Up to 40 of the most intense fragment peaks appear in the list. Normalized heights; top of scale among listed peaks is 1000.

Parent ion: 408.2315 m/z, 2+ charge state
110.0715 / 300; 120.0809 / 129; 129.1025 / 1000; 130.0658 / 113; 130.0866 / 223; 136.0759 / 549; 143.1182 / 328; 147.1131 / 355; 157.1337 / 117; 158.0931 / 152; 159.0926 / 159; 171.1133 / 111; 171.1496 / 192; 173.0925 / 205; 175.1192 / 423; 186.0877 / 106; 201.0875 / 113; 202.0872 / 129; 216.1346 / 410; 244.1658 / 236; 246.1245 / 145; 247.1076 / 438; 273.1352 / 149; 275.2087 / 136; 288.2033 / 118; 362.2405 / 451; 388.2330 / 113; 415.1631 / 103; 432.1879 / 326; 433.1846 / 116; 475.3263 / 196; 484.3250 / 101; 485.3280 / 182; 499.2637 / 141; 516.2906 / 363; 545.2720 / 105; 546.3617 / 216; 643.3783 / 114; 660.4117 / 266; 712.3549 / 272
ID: VAQQEIK, toss-up / LGQQVNR via the M+1 peak, long shot
Precursor neutral mass: 814.448 Da
What each peak is, taking the likeliest candidate:
129.10	y1-H2O
147.11	y1
143.12	a2
130.09	y1-NH3
171.11	b2

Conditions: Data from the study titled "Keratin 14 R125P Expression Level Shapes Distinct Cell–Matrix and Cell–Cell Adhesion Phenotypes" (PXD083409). Sample from Homo sapiens. Sample details: material: integrin adhesion complexes from keratinocytes; time: 72 h culture; extract: DTBP-crosslinked integrin adhesion complex isolation, in-gel trypsin digestion. The protein sample was treated with trypsin for digestion. The mass spectrometer used for acquisition was Q Exactive HF.